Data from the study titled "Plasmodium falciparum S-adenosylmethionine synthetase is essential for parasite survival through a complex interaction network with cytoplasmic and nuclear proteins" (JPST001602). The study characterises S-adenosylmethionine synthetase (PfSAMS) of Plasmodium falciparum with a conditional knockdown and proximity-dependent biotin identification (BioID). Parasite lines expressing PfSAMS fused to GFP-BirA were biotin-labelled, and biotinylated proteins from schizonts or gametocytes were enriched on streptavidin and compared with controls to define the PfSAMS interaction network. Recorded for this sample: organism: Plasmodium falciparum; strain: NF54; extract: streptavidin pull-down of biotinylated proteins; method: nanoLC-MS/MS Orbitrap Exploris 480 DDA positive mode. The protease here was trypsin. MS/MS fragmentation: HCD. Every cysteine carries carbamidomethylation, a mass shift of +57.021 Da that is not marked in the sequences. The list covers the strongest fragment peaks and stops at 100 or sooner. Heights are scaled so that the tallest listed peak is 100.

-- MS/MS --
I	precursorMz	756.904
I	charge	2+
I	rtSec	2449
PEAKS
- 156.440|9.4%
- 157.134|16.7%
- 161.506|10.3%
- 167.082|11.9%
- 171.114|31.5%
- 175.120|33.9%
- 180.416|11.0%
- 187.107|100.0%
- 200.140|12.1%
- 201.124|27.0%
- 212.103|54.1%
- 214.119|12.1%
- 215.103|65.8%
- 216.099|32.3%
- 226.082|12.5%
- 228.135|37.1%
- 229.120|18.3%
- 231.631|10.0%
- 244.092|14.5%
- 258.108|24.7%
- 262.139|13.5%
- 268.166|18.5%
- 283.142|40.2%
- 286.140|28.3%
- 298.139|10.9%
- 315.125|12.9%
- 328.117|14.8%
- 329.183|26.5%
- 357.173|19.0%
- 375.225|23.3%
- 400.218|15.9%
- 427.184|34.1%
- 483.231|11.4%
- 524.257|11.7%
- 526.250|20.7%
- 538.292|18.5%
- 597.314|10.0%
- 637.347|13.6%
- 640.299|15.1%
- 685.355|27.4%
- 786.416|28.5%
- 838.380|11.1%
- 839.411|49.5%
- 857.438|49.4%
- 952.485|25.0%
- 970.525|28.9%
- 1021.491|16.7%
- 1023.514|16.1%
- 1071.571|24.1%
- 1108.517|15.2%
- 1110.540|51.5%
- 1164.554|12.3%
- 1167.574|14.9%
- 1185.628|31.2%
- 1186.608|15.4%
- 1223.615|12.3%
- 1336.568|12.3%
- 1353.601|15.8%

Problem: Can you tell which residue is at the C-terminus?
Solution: It is lysine (K).

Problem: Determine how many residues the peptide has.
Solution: 13 residues long.

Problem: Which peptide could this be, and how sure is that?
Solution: DVINTLATFYIDK (confidence 0.99)

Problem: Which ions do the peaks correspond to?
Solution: 187.11 is a2; 215.10 is b2; 857.44 is y7; 1185.63 is y10; 970.53 is y8; 786.42 is y6; 685.36 is y5; 329.18 is int INT; 1071.57 is y9; 375.23 is y3; 526.25 is b5-NH3; 538.29 is y4; 400.22 is int NTLA; 262.14 is y2

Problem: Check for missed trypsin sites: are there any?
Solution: None were missed.

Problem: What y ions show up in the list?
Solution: y2, y3, y4, y5, y6, y7, y8, y9 and y10.